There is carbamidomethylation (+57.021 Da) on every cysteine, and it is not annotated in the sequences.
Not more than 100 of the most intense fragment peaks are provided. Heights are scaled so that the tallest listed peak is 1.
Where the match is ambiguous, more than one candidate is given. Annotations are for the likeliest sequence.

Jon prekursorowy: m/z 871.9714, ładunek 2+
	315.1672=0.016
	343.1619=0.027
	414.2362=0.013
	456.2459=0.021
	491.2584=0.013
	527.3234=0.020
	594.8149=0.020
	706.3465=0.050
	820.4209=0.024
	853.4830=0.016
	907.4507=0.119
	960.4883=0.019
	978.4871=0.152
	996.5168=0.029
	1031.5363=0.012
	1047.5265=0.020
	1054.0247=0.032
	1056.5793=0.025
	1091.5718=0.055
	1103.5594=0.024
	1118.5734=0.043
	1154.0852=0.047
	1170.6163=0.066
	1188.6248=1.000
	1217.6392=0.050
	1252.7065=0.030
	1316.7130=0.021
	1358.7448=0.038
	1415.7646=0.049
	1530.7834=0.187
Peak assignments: 343.1619 [internal N(deam)GGL], 491.2584 [y5], 594.8149 [y12++], 820.4209 [y8], 907.4507 [y9], 978.4871 [y10], 1091.5718 [y11], 1170.6163 [y12-H2O], 1188.6248 [y12], 1415.7646 [y15], 1530.7834 [y16]
Call: IVN(deam)GGLPLASLSETAGSR
Est. probability: 98%
Not ruled out: none in contention
Mods: deamidation on N3 | Monoisotopic mass: 1741.9210 Da | Error: +4.1 ppm | Cleavages seen: 8 of 17

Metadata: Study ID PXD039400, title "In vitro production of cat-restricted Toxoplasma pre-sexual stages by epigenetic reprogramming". The study covers Homo sapiens and Toxoplasma gondii RH. Recorded for this sample: strain: RH AP2XII-1 mAID / AP2XI-2 mAID; material: infected human foreskin fibroblast cells; genotype: AP2XII-1 and AP2XI-2 conditional double knockdown (auxin-inducible degron); treatment: indole-3-acetic acid (AP2 depletion); time: 48 h; medium: DMEM with 10% fetal bovine serum. Proteins were proteolysed with trypsin. Acquisition instrument: Q Exactive HF.